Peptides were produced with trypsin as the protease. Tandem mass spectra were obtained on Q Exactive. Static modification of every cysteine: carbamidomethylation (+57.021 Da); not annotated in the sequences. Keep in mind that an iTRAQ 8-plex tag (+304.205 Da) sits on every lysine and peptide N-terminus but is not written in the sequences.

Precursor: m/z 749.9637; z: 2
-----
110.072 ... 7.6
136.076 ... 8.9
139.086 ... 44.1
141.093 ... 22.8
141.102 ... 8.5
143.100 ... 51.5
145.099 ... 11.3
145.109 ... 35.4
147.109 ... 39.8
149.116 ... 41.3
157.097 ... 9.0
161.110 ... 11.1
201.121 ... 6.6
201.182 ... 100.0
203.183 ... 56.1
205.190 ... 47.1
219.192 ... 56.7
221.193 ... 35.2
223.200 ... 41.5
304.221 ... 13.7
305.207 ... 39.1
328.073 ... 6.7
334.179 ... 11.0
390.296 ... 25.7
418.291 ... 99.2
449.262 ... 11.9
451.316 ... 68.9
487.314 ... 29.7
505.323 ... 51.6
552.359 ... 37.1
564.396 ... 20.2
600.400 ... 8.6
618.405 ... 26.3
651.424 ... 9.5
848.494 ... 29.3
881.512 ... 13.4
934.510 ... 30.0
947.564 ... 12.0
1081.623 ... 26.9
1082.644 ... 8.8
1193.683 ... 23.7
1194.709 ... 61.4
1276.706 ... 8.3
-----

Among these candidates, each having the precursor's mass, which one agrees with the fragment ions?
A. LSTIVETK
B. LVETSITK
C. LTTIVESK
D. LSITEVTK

D, sequence LSITEVTK.

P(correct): 0.99
Explained peaks: 418.291 -> b1, 451.316 -> y1, 505.323 -> b2, 305.207 -> whole tag, 552.359 -> y2, 487.314 -> b2-H2O, 848.494 -> b5, 1081.623 -> y7, 618.405 -> b3, 390.296 -> a1, 881.512 -> y5, 947.564 -> b6, 651.424 -> y3, 600.400 -> b3-H2O